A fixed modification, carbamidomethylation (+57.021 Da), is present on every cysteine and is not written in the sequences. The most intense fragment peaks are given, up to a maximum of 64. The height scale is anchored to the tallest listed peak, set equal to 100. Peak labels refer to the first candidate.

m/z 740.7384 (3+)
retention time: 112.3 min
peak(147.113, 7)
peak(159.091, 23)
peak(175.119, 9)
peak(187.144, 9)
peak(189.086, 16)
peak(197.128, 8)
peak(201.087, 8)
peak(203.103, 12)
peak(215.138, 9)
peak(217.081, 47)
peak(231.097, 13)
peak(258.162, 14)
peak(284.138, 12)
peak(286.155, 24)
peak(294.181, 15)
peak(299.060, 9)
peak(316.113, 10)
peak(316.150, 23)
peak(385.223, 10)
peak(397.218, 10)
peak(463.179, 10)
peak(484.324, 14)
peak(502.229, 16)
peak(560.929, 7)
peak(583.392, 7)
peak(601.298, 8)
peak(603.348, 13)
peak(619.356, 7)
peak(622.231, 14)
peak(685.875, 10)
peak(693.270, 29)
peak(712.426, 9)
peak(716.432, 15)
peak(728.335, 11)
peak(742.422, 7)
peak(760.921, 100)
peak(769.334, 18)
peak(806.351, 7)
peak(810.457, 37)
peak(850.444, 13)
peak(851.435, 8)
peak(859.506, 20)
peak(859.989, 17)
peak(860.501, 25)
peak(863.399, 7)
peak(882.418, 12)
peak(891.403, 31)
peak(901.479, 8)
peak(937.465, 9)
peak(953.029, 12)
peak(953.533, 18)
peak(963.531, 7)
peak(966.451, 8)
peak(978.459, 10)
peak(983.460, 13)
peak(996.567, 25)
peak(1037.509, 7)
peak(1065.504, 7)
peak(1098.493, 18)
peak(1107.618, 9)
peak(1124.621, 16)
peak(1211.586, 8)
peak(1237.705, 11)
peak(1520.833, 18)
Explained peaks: 175.12: y1, 484.32: y4, 583.39: y5, 859.51: y7, 996.57: y8, 1124.62: y9, 1237.71: y10, 619.36: y10++, 1520.83: y12, 760.92: y12++, 810.46: y13++, 859.99: y14++, 953.03: y15++, 217.08: b2, 316.15: b3, 502.23: b4, 601.30: b5, 189.09: a2, 197.13: int(VP), 258.16: int(VW-CO), 284.14: int(PW), 286.16: int(VW), 385.22: int(VWV), 159.09: imm. W, 953.53: y15++ isotope
Interpretation: SEVWVVPWLQHFEVPVLR (very strong, 99%)
Modified residues: none; Organism: Homo sapiens; Measured neutral mass: 2219.193 Da; Residues whose order the peaks leave open: S1-E2, P7-W8, F12-E13, P15-L17

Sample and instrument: The sample comes from Homo sapiens. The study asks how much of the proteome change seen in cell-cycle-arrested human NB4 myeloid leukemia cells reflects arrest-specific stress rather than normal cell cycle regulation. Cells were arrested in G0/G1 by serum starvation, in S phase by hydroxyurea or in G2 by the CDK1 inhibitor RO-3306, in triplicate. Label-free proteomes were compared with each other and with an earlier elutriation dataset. Sample conditions: strain: NB4; material: cells; medium: RPMI-1640; method: label-free nanoLC-MS/MS, Q Exactive, Top10 HCD. Fragmentation by HCD.